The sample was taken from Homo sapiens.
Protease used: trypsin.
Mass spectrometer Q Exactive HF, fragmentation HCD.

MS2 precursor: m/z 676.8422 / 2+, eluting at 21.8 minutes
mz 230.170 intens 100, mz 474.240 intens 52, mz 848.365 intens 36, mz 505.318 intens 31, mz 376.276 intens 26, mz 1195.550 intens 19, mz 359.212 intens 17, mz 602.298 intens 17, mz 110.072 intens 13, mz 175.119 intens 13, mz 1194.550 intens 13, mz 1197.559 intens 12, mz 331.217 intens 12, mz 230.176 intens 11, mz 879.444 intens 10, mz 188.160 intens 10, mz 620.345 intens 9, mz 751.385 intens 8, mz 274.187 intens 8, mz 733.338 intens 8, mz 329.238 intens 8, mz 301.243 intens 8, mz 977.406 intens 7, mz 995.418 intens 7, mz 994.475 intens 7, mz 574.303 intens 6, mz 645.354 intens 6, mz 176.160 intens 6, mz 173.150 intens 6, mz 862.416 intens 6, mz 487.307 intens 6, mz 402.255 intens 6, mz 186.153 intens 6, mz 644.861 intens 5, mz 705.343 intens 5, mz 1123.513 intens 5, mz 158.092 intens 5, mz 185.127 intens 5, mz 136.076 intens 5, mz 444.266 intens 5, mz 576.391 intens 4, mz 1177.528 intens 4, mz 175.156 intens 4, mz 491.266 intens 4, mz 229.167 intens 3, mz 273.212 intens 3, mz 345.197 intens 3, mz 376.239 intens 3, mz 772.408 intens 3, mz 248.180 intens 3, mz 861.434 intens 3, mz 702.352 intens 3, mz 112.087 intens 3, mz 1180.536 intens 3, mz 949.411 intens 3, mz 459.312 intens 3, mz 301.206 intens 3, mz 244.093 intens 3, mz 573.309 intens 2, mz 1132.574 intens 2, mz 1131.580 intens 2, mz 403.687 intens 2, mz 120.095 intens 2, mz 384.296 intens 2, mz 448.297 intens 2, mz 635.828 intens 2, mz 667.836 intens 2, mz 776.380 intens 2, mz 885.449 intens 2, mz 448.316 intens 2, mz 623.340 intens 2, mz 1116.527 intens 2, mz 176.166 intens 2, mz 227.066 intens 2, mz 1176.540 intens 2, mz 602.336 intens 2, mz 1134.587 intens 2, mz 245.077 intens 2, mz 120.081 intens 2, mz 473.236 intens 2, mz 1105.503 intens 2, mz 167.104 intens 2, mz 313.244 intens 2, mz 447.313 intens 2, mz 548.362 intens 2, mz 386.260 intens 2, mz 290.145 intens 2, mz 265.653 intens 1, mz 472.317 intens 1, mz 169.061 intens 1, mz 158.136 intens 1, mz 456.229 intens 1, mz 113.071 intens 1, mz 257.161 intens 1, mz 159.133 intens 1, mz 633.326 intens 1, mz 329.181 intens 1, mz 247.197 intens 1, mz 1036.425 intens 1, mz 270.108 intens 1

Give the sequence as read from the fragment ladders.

The neutral mass calculated from the precursor m/z 676.8422 and charge 2+ is 1351.670 Da.

In the y series, reading runs from the C-terminus and begins at water plus a proton (19.018):
y1 376.276: +357.258 = K(+229.16)
y2 505.318: +129.042 = E
y3 620.345: +115.027 = D
y4 751.385: +131.040 = M
y5 879.444: +128.059 = Q
y6 994.475: +115.031 = D
Beyond the last y ion, up to the whole peptide (MH+): 358.20 = E with the terminal +229.16

Stepping through the b ions from the N-terminus, beginning from a proton (1.007):
b1 359.212: +358.205 = E with the terminal +229.16
b2 474.240: +115.028 = D
b3 602.298: +128.058 = Q
b4 733.338: +131.040 = M
b5 848.365: +115.027 = D
b6 977.406: +129.041 = E
Difference between MH+ less water and the last b ion: 357.26 = K(+229.16)

This spectrum was matched to (tmt)-EDQMDEK(tmt), which has a computed mass of 1351.670 Da.

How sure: very strong
Matched peaks: cleaved tag = 230.170, b2+ = 474.240, b5+ = 848.365, y2+ = 505.318, y1+ = 376.276, b1+ = 359.212, b3+ = 602.298, a1+ = 331.217, y5+ = 879.444, y3+ = 620.345, y4+ = 751.385, b4+ = 733.338, b6+ = 977.406, y6+ = 994.475, a3+ = 574.303, y5-NH3+ = 862.416, y2-H2O+ = 487.307, a4+ = 705.343, y5-H2O+ = 861.434, a6+ = 949.411, p-H2O++ = 667.836, y3-H2O+ = 602.336, b2-H2O+ = 456.229